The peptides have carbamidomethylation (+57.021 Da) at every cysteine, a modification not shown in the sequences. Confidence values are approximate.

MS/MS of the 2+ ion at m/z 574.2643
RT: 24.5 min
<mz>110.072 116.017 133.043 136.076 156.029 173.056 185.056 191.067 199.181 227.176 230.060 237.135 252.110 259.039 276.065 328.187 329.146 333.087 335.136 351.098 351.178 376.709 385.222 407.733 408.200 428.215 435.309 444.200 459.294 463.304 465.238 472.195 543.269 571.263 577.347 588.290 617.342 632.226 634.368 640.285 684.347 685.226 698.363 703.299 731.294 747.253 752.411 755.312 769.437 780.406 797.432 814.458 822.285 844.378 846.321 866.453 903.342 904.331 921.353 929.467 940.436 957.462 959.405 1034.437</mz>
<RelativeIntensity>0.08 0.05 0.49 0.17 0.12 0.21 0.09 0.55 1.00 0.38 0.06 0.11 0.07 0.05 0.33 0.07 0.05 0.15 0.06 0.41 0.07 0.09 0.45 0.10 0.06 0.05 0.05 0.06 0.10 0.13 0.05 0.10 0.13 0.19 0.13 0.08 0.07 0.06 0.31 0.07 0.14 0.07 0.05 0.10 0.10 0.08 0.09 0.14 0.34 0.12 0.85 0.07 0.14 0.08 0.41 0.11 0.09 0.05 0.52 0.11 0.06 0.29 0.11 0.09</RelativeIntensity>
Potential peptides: {"LIVHNGYCDG": 0.99}
Formula: C49H74N14O16S; Precursor mass error: +1.1 ppm; Intensity explained: 69%; Protein match: Retinol-binding protein 4 (RBP4, P02753); Position in protein: 185-194; Organism: Homo sapiens; Measured neutral mass: 1146.514 Da
Peak assignments: imm H (110.072) | imm C(cam) (133.043) | imm Y (136.076) | y2-H2O+ (173.056) | y2+ (191.067) | a2+ (199.181) | b2+ (227.176) | int VH (237.135) | int HN (252.110) | int CD (276.065) | y3-H2O+ (333.087) | int NGY (335.136) | y3+ (351.098) | int VHN (351.178) | int VHNG (408.200) | a4+ (435.309) | b4+ (463.304) | int HNGY (472.195) | b5+ (577.347) | b6-NH3+ (617.342) | b6+ (634.368) | y6+ (685.226) | a7+ (769.437) | b7-NH3+ (780.406) | b7+ (797.432) | y7+ (822.285) | y8-H2O+ (903.342) | y8-NH3+ (904.331) | y8+ (921.353) | a8+ (929.467) | b8-NH3+ (940.436) | b8+ (957.462) | y9+ (1034.437)

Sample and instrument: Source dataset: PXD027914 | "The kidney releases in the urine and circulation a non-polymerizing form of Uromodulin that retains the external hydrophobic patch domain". Organism: Homo sapiens. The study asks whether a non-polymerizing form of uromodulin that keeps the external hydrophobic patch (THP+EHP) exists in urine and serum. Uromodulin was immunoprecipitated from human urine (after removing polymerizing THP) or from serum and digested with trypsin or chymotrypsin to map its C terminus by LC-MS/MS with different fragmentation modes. Conditions of this sample: method: Orbitrap Fusion Lumos, trypsin digest, EThcD. Cleavage enzyme: trypsin. Fragment ions were generated by HCD.